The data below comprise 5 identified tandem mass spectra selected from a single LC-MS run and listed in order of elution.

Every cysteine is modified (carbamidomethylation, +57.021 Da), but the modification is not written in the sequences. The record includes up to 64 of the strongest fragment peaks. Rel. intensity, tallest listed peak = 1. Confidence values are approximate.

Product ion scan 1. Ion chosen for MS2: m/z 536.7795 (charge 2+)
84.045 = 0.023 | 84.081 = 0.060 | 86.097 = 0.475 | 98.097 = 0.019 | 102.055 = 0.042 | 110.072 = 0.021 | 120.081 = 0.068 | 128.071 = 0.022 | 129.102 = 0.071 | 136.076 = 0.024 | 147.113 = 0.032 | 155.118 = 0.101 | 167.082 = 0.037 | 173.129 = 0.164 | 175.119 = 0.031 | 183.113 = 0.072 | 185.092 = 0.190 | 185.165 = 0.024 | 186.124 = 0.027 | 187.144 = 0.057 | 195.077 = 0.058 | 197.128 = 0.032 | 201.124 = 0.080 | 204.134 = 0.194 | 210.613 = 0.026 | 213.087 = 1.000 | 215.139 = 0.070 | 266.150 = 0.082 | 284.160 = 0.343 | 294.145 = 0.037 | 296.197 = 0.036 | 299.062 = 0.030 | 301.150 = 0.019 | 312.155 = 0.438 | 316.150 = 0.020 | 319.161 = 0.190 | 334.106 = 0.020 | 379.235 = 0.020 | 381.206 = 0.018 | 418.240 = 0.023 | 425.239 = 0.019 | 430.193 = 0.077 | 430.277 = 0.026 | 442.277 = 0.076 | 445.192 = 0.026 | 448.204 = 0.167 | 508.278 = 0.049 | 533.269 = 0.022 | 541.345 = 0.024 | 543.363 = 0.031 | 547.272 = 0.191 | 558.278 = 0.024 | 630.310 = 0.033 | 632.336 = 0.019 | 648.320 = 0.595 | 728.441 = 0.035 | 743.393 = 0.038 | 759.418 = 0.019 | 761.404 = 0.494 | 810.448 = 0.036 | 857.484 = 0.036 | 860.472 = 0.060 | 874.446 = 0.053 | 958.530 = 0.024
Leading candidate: (+26)-EGVITVEDGK (prob. 0.85)
Modifications: an acetaldehyde adduct on the N-terminus; Calculated monoisotopic mass: 1071.5448 Da
Peak identities: {"147.113": "y(1)", "204.134": "y(2)", "319.161": "y(3)", "448.204": "y(4)", "547.272": "y(5)", "648.320": "y(6)", "761.404": "y(7)", "381.206": "y(7)^2", "860.472": "y(8)", "213.087": "b(2)", "312.155": "b(3)", "425.239": "b(4)", "129.102": "y(1)-18", "186.124": "y(2)-18", "301.150": "y(3)-18", "430.193": "y(4)-18", "630.310": "y(6)-18", "316.150": "y(6)-17^2", "743.393": "y(7)-18", "195.077": "b(2)-18", "294.145": "b(3)-18", "508.278": "b(5)-18", "128.071": "a(1)", "185.092": "a(2)", "284.160": "a(3)", "173.129": "internal TV-28", "183.113": "internal TV-18", "187.144": "internal IT-28", "197.128": "internal IT-18", "201.124": "internal TV", "215.139": "internal IT", "445.192": "internal TVED", "84.045": "immonium E-18", "84.081": "immonium K-17", "86.097": "immonium L/I", "102.055": "immonium E"}

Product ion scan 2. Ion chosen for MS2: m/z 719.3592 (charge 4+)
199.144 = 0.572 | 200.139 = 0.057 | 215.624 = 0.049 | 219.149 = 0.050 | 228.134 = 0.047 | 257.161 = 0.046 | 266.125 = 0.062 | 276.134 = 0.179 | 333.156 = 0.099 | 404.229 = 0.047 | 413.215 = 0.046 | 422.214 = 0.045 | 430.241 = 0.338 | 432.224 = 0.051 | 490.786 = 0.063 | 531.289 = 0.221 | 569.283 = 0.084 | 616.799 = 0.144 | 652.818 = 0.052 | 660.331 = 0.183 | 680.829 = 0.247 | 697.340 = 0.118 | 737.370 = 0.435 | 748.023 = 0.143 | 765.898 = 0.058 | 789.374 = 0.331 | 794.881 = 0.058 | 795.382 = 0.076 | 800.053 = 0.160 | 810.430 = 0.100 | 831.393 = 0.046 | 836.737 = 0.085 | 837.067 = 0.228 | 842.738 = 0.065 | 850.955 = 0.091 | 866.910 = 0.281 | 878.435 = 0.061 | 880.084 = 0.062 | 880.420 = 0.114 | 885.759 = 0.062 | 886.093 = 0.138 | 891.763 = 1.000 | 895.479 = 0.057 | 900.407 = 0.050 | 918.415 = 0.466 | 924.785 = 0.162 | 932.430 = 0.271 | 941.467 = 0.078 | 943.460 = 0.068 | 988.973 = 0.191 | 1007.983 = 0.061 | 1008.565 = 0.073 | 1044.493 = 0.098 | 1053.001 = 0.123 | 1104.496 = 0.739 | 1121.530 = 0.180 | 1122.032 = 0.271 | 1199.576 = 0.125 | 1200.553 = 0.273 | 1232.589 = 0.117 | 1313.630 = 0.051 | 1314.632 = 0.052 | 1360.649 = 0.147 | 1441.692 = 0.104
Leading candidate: VVFQGVHQLMGSDIGAKWEEETPGTR at M+3 (prob. 0.99)
Modifications: none; Calculated monoisotopic mass: 2870.4021 Da
Peak identities: {"430.241": "y(4)", "215.624": "y(4)^2", "660.331": "y(6)", "789.374": "y(7)", "918.415": "y(8)", "1104.496": "y(9)", "1232.589": "y(10)", "616.799": "y(10)^2", "1360.649": "y(12)", "680.829": "y(12)^2", "737.370": "y(13)^2", "794.881": "y(14)^2", "866.910": "y(16)^2", "932.430": "y(17)^2", "988.973": "y(18)^2", "1053.001": "y(19)^2", "1121.530": "y(20)^2", "748.023": "y(20)^3", "1199.576": "y(22)^2", "800.053": "y(22)^3", "842.738": "y(23)^3", "891.763": "y(24)^3", "924.785": "y(25)^3", "199.144": "b(2)", "531.289": "b(5)", "895.479": "b(8)", "1008.565": "b(9)", "413.215": "y(4)-17", "900.407": "y(8)-18", "1044.493": "y(19)-17^2", "200.139": "internal AK", "257.161": "internal GAK", "266.125": "internal HQ", "276.134": "internal FQ", "333.156": "internal FQG", "422.214": "internal QGVH", "432.224": "internal VFQG", "795.382": "y(14)^2+i", "1122.032": "y(20)^2+i"}

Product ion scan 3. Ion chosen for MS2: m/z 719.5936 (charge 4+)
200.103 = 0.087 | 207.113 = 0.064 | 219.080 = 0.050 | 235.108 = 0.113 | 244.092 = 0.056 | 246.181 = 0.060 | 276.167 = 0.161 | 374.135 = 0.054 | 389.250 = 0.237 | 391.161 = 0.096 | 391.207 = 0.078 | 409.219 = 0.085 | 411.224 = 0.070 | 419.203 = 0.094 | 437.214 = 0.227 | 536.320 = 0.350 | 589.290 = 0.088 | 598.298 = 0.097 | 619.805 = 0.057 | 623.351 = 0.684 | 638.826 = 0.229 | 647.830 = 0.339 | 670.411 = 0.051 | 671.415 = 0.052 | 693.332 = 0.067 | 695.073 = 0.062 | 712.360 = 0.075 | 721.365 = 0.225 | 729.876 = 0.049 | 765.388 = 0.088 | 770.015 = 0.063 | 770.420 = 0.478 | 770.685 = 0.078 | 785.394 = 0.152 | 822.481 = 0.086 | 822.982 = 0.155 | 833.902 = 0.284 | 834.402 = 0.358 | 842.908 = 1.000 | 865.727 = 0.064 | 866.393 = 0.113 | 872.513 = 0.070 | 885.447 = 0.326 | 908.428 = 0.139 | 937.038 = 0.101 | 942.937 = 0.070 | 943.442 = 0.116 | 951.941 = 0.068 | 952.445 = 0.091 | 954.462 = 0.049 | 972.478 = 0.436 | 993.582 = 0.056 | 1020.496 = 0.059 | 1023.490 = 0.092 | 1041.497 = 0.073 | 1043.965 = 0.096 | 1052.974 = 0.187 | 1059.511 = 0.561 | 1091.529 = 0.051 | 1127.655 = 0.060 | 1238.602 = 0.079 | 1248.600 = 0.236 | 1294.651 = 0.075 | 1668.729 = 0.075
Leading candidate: EGIHPNYREVVFQDMSSDFSFITR at M+1 (prob. 0.99)
Modifications: none; Calculated monoisotopic mass: 2873.3443 Da
Peak identities: {"276.167": "y(2)", "389.250": "y(3)", "536.320": "y(4)", "623.351": "y(5)", "770.420": "y(6)", "885.447": "y(7)", "972.478": "y(8)", "1059.511": "y(9)", "437.214": "b(4)", "598.298": "b(10)^2", "1294.651": "b(11)", "647.830": "b(11)^2", "721.365": "b(12)^2", "785.394": "b(13)^2", "842.908": "b(14)^2", "908.428": "b(15)^2", "951.941": "b(16)^2", "1052.974": "b(18)^2", "1041.497": "y(9)-18", "1023.490": "y(17)-18^2", "419.203": "b(4)-18", "589.290": "b(10)-18^2", "638.826": "b(11)-18^2", "712.360": "b(12)-18^2", "833.902": "b(14)-18^2", "834.402": "b(14)-17^2", "942.937": "b(16)-18^2", "1043.965": "b(18)-18^2", "409.219": "a(4)", "207.113": "internal FS-28", "219.080": "internal MS", "235.108": "internal FS", "244.092": "internal QD", "391.161": "internal FQD", "943.442": "b(16)-18^2+i", "952.445": "b(16)^2+i"}

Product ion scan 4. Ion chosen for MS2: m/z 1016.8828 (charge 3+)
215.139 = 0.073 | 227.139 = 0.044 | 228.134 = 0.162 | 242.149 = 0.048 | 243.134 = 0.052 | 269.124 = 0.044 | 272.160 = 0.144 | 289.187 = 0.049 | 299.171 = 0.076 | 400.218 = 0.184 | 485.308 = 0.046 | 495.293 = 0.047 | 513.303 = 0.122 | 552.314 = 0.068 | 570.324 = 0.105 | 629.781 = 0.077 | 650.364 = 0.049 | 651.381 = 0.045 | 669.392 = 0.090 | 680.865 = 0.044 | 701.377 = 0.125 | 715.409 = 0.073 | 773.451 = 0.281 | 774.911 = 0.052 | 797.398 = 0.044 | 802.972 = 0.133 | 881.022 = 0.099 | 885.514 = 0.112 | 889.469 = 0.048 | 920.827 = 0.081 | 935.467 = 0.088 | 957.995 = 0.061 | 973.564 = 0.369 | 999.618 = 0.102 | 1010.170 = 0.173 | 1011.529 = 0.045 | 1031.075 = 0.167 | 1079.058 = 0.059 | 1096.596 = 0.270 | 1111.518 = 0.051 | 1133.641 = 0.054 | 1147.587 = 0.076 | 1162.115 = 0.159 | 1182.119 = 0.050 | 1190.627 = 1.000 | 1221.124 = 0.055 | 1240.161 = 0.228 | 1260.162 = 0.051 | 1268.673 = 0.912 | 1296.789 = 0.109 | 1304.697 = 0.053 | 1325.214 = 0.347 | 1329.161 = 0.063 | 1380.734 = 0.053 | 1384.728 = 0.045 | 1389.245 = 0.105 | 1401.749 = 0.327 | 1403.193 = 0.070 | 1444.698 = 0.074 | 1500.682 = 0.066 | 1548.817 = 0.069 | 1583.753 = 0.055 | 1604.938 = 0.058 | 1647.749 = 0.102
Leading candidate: TAVQLGVGMMN(deam)GQRPPNPTVLLPSTLVTR (prob. 0.99)
Modifications: deamidation on N11; Calculated monoisotopic mass: 3047.6260 Da
Peak identities: {"773.451": "y(7)", "999.618": "y(9)", "1296.789": "y(12)", "1604.938": "y(15)", "802.972": "y(15)^2", "881.022": "y(16)^2", "973.564": "y(18)^2", "1031.075": "y(19)^2", "1096.596": "y(20)^2", "1162.115": "y(21)^2", "1190.627": "y(22)^2", "1240.161": "y(23)^2", "1268.673": "y(24)^2", "1325.214": "y(25)^2", "1389.245": "y(26)^2", "272.160": "b(3)", "400.218": "b(4)", "513.303": "b(5)", "570.324": "b(6)", "669.392": "b(7)", "1444.698": "b(14)", "1182.119": "y(22)-17^2", "1260.162": "y(24)-17^2", "1380.734": "y(26)-17^2", "495.293": "b(5)-18", "552.314": "b(6)-18", "651.381": "b(7)-18", "485.308": "a(5)", "215.139": "internal TL", "228.134": "internal VQ", "242.149": "internal QL", "299.171": "internal AVQ"}

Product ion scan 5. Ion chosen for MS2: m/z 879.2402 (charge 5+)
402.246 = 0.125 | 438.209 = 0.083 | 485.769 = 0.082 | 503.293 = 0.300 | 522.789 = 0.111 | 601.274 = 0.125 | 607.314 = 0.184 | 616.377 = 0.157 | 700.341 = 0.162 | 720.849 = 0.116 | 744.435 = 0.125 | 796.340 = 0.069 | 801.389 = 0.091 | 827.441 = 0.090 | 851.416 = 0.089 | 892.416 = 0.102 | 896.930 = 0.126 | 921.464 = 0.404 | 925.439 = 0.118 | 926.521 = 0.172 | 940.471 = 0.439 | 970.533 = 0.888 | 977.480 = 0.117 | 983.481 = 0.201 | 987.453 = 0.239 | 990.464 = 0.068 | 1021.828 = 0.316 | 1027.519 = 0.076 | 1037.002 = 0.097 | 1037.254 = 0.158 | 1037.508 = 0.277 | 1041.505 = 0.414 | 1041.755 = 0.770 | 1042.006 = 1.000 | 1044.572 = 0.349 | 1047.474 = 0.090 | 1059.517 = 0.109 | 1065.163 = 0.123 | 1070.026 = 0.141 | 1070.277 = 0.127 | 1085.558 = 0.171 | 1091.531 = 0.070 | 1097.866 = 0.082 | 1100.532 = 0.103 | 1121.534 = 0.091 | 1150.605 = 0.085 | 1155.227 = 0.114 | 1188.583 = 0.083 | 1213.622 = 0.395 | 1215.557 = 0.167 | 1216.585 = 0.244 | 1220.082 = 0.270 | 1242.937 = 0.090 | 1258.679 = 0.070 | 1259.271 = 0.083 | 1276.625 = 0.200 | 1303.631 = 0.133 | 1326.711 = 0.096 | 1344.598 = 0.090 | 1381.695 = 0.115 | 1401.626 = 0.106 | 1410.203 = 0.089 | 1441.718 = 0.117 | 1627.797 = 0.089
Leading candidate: LIGATAHYVTADLDEGPIIEQEIERVDHSMDPEQLTAVGR at M+3 (prob. 0.99)
Modifications: none; Calculated monoisotopic mass: 4388.1594 Da
Peak identities: {"402.246": "y(4)", "503.293": "y(5)", "616.377": "y(6)", "744.435": "y(7)", "970.533": "y(9)", "485.769": "y(9)^2", "1085.558": "y(10)", "1303.631": "y(12)", "720.849": "y(13)^2", "1091.531": "y(19)^2", "1220.082": "y(21)^2", "1276.625": "y(22)^2", "851.416": "y(22)^3", "1381.695": "y(24)^2", "921.464": "y(24)^3", "1410.203": "y(25)^2", "940.471": "y(25)^3", "983.481": "y(26)^3", "1021.828": "y(27)^3", "1059.517": "y(28)^3", "1097.866": "y(29)^3", "1121.534": "y(30)^3", "1155.227": "y(31)^3", "827.441": "b(8)", "1213.622": "b(12)", "607.314": "b(12)^2", "1326.711": "b(13)", "1627.797": "b(16)"}

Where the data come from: Origin (species): Cupriavidus necator H16. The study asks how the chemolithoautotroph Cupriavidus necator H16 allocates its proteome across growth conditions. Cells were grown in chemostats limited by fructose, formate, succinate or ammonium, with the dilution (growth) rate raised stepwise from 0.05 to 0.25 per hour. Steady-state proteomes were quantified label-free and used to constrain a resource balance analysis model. Experimental condition: strain: H16 (DSM 428); genome: GCA_000009285.2; material: whole cells; setting: chemostat steady state; medium: minimal medium, ammonium limitation (fructose carbon source); dilution rate: 0.20 per hour. Cleavage enzyme: trypsin. Acquired on Q Exactive HF with HCD.